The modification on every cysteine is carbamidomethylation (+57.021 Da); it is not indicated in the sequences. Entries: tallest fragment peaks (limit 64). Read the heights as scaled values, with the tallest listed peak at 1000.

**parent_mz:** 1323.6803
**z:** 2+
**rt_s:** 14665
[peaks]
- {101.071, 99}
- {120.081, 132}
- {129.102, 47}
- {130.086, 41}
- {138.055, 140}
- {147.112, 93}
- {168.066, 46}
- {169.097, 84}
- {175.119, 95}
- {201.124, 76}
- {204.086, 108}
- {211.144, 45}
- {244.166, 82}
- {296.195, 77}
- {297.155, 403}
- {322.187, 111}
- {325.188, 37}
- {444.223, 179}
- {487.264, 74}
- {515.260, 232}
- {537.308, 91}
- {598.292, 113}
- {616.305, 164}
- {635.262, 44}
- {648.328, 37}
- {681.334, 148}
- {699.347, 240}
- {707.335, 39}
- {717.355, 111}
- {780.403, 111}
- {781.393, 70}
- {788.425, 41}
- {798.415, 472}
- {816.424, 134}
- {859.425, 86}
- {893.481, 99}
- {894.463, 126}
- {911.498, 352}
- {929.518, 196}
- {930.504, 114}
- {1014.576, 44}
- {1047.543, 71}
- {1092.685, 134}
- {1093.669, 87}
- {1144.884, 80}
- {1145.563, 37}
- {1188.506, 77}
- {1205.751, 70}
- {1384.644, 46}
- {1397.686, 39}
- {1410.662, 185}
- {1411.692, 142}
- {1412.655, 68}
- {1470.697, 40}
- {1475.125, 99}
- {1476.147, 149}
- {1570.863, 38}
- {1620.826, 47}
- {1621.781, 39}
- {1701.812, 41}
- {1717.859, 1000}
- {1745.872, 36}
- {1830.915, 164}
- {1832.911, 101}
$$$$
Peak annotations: 175.119 y_1; 322.187 y_2; 1410.662 y_12; 1717.859 y_15; 859.425 y_15^2; 169.097 b_2; 297.155 b_3; 444.223 b_4; 515.260 b_5; 616.305 b_6; 717.355 b_7; 816.424 b_8; 598.292 b_6-H2O; 699.347 b_7-H2O; 798.415 b_8-H2O; 911.498 b_9-H2O; 487.264 a_5; 788.425 a_8; 201.124 TV internal; 211.144 LP internal; 101.071 imm(Q); 120.081 imm(F)
Best match: PAQFATTVLPPIPANSFQLESDFR
P(correct): 0.99
Molecular formula: C122H184N30O36
Monoisotopic mass: 2645.3490 Da
Precursor mass error: -1.1 ppm
Share of listed intensity explained: 57%
Backbone bonds with an ion: 11 of 23
Order not fixed by the main ion series: P1-A2, P10-I12, P13-D22

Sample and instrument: The sample under study is from Homo sapiens. Experimental condition: material: cell line; strain: A2780. Digestion protease: trypsin. Fragmented by HCD.